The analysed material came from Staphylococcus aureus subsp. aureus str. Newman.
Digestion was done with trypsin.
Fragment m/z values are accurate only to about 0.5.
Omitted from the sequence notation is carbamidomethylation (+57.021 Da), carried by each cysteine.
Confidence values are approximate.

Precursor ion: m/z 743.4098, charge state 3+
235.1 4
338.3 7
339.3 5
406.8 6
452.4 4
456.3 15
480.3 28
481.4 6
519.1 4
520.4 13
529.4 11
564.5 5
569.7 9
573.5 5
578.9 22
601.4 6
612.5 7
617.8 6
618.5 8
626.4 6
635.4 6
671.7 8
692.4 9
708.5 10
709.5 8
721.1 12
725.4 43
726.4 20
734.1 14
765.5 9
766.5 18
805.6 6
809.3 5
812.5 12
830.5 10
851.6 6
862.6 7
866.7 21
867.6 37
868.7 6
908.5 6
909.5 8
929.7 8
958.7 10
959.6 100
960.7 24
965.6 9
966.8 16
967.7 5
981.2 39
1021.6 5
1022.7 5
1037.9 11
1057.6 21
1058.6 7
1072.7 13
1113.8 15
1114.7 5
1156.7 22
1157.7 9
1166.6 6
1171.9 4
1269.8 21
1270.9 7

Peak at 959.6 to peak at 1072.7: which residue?
Measured gap 113.1 versus residue mass 113.1: a match to leucine or isoleucine (L/I).

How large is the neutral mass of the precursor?
That works out to 2227.208 Da: (m/z − 1.00728) × 3.

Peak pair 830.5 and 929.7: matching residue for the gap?
The gap amounts to 99.2; the matching residue is valine (V) at residue mass 99.1.

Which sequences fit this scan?
- R[Label:13C(6)15N(4)]GDYLGGTVQVIPHITNEIK[Label:13C(6)15N(2)], probability 99%

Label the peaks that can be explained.
612.5: y5, 725.4: y6, 862.6: y7, 959.6: y8, 480.3: y8(2+), 1072.7: y9, 830.5: b8, 929.7: b9, 1057.6: b10, 529.4: b10(2+), 1156.7: b11, 578.9: b11(2+), 1269.8: b12, 635.4: b12(2+), 981.2: b18(2+), 1037.9: b19(2+), 692.4: b19(3+), 708.5: y6-17, 1022.7: y19-18(2+), 812.5: b8-18, 626.4: b12-18(2+), 726.4: y6 iso1, 960.7: y8 iso1, 1058.6: b10 iso1, 1157.7: b11 iso1, 1270.9: b12 iso1

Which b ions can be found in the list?
b8, b9, b10, b11, b12, b18 and b19.